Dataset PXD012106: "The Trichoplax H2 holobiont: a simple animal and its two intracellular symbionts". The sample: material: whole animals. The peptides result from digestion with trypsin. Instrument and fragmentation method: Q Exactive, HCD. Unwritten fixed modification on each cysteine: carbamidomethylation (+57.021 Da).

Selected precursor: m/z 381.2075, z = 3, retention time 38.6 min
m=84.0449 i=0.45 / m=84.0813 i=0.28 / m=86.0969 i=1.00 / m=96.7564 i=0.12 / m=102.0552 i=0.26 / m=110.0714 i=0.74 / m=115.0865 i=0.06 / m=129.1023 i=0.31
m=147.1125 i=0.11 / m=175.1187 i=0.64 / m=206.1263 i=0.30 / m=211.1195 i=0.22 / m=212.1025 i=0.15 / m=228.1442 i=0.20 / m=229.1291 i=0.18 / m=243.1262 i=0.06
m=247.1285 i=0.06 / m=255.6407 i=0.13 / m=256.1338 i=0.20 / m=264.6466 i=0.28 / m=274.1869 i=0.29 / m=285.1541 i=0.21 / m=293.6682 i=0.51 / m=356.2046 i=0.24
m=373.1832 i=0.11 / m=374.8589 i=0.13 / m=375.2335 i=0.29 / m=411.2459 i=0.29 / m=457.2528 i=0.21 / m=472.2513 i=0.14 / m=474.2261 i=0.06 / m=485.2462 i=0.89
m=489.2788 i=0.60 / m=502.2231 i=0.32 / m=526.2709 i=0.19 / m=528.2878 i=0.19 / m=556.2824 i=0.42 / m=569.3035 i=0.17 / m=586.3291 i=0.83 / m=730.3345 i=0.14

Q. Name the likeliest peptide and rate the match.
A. ARQEAPNSIR
Estimated probability: 99%
Next best: none

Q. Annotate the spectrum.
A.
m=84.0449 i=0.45 imm E-H2O / m=84.0813 i=0.28 none / m=86.0969 i=1.00 imm L/I / m=96.7564 i=0.12 none / m=102.0552 i=0.26 imm E / m=110.0714 i=0.74 none / m=115.0865 i=0.06 none / m=129.1023 i=0.31 none
m=147.1125 i=0.11 none / m=175.1187 i=0.64 y1 / m=206.1263 i=0.30 none / m=211.1195 i=0.22 b2-NH3 / m=212.1025 i=0.15 PN internal / m=228.1442 i=0.20 b2 / m=229.1291 i=0.18 none / m=243.1262 i=0.06 b4++
m=247.1285 i=0.06 none / m=255.6407 i=0.13 none / m=256.1338 i=0.20 none / m=264.6466 i=0.28 none / m=274.1869 i=0.29 none / m=285.1541 i=0.21 y5-NH3++ / m=293.6682 i=0.51 y5++ / m=356.2046 i=0.24 b3
m=373.1832 i=0.11 none / m=374.8589 i=0.13 none / m=375.2335 i=0.29 y3 / m=411.2459 i=0.29 none / m=457.2528 i=0.21 a4 / m=472.2513 i=0.14 y4-NH3 / m=474.2261 i=0.06 none / m=485.2462 i=0.89 b4
m=489.2788 i=0.60 y4 / m=502.2231 i=0.32 none / m=526.2709 i=0.19 none / m=528.2878 i=0.19 a5 / m=556.2824 i=0.42 b5 / m=569.3035 i=0.17 y5-NH3 / m=586.3291 i=0.83 y5 / m=730.3345 i=0.14 none
Probable co-eluting peptide: TRDEIDHVR, charge 3, m/z 380.86; its peaks: y2 274.1869, b3 373.1832, y3 411.2459, b4 502.2231, y4 526.2709, b6 730.3345